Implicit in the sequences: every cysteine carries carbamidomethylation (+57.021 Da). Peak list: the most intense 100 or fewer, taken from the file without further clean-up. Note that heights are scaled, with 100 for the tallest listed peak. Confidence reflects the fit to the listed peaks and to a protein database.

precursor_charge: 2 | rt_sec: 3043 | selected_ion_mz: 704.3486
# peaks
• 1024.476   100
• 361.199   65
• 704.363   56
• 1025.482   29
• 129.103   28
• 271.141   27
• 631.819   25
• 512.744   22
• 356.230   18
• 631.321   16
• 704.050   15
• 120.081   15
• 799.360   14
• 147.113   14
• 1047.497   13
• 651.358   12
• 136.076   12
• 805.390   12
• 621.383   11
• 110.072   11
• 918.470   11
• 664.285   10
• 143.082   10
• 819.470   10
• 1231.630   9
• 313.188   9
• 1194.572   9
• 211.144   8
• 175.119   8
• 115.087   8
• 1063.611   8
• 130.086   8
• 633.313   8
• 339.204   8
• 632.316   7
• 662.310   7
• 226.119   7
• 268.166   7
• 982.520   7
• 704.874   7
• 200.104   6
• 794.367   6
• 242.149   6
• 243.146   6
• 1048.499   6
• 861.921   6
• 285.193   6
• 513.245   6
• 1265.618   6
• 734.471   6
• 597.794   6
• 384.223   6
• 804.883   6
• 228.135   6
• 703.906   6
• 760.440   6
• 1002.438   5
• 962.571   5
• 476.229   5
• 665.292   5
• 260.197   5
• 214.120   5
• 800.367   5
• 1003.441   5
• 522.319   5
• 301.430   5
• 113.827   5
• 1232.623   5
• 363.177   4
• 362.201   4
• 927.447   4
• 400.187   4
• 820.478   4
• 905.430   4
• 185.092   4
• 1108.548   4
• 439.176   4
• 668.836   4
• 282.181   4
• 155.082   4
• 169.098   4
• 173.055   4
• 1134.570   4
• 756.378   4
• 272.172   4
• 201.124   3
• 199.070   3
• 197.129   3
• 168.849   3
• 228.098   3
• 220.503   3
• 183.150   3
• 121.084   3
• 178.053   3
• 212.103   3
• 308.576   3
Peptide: AAAGLPQHWDWR (0.99)
Formula: C65H90N20O16 | Theoretical neutral mass: 1406.6844 Da | Precursor mass error: -1.2 ppm | Explained intensity: 52% | Cleavages seen: 10 of 11 | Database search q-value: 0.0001 | Source protein: Dipeptidyl peptidase 1 isoform X1 (ctsc, A0AC58HA93) | Protein positions: 24-35 | Species: Danio rerio | Stretches of unproven order: P6-Q7
Annotation: {"1024.476": "y7", "361.199": "y2", "1025.482": "y7 iso1", "271.141": "b4", "512.744": "y7++", "356.230": "a5", "799.360": "y5", "1047.497": "b10", "110.072": "H immonium", "664.285": "int. PQHWD", "143.082": "b2", "313.188": "int. AAGL", "1194.572": "y9", "211.144": "int. LP", "175.119": "y1", "115.087": "a2", "633.313": "y10++", "339.204": "int. LPQ", "662.310": "y4", "226.119": "int. PQ", "268.166": "int. GLP", "200.104": "int. AAG", "242.149": "int. AGL", "243.146": "a4", "1048.499": "b10 iso1", "513.245": "y7++ iso1", "1265.618": "y10", "597.794": "y9++", "384.223": "b5", "476.229": "y3", "665.292": "int. PQHWD iso1", "214.120": "b3", "800.367": "y5 iso1", "363.177": "int. PQH", "362.201": "y2 iso1", "439.176": "int. HWD", "668.836": "y11++", "183.150": "int. LP-CO"}

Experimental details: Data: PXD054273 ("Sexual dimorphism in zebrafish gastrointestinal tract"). Sample source (organism): Danio rerio. The protease used was trypsin. Acquisition: HCD on Q Exactive HF.